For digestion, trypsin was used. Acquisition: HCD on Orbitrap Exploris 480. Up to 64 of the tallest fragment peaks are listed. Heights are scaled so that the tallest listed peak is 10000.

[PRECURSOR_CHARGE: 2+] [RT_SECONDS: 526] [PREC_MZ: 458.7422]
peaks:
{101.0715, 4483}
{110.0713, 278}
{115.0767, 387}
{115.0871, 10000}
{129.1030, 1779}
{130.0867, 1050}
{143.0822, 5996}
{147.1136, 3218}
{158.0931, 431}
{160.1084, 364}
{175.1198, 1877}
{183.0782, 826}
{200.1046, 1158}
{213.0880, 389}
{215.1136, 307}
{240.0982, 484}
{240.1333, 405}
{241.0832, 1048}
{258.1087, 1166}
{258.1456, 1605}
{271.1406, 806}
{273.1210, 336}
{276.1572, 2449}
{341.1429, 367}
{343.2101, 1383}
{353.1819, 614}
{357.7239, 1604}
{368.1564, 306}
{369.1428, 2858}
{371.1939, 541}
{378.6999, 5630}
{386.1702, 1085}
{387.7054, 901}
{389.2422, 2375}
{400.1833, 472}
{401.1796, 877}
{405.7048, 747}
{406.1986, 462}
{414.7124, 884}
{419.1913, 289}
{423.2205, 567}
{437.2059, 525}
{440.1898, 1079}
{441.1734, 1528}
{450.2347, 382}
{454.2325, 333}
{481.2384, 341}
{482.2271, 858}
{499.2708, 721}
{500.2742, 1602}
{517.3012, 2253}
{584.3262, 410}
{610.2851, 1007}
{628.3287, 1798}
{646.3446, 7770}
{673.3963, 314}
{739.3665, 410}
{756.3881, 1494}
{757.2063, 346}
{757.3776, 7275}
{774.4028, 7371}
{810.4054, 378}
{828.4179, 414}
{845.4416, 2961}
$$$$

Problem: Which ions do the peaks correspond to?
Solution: immonium Q 101.0715; a2 115.0871; y1-18 129.1030; y1-17 130.0867; b2 143.0822; y1 147.1136; internal AQ 200.1046; internal QE-18 240.0982; internal QE 258.1087; y2-18 258.1456; b3 271.1406; y2 276.1572; internal EQL-18 353.1819; internal QEQ-18 368.1564; internal EQL 371.1939; y6-18^2 378.6999; internal QEQ 386.1702; y6^2 387.7054; y3 389.2422; b4 400.1833; y7-17^2 414.7124; y7^2 423.2205; y4-17 500.2742; y4 517.3012; y5-18 628.3287; y5 646.3446; y6-18 756.3881; y6-17 757.3776; y6 774.4028; y7-17 828.4179; y7 845.4416

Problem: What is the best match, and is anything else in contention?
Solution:
* AAQEQLEK (very high, 99%)

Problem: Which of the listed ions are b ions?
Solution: b2, b3 and b4.